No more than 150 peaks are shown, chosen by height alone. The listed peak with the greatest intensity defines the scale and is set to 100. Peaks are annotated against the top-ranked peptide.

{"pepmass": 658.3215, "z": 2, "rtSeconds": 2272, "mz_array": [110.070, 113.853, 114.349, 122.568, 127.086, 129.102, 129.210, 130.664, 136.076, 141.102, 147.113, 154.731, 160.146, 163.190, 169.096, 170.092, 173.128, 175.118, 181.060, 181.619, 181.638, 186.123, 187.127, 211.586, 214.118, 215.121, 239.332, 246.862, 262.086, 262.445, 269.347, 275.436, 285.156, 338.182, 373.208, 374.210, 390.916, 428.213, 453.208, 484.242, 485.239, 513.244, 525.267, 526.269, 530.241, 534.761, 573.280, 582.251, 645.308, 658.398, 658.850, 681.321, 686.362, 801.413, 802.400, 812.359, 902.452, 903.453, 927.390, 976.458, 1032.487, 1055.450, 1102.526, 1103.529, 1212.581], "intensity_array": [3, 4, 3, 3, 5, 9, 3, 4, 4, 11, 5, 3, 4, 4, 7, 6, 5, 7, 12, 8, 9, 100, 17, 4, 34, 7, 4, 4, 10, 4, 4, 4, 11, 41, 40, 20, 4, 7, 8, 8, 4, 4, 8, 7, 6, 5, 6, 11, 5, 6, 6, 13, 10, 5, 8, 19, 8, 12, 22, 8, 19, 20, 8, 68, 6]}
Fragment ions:
147.11: y1
373.21: y3
902.45: y8
1102.53: y10
214.12: b2
285.16: b3
129.10: y1-H2O
484.24: y4-H2O
186.12: a2
187.13: a2+i
215.12: b2+i
374.21: y3+i
Best hit: NVAETDLAEPEK
Match confidence: 99%
Lower-ranked matches: n/a
Modifications: none | Monoisotopic mass: 1314.6303 Da | Error: -1.4 ppm | Bonds covered: 5 of 11 | Peptide ends: one end was not made by the enzyme

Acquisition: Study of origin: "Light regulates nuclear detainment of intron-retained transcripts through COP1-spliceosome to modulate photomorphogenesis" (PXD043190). The origin of the sample is Arabidopsis thaliana. Recorded for this sample: genotype: DCS2 overexpression (YFP tag); treatment: immunoprecipitation bait DCS2 (YFP tag). Cleaved with trypsin. The instrument was Orbitrap Fusion, and the fragmentation method was HCD.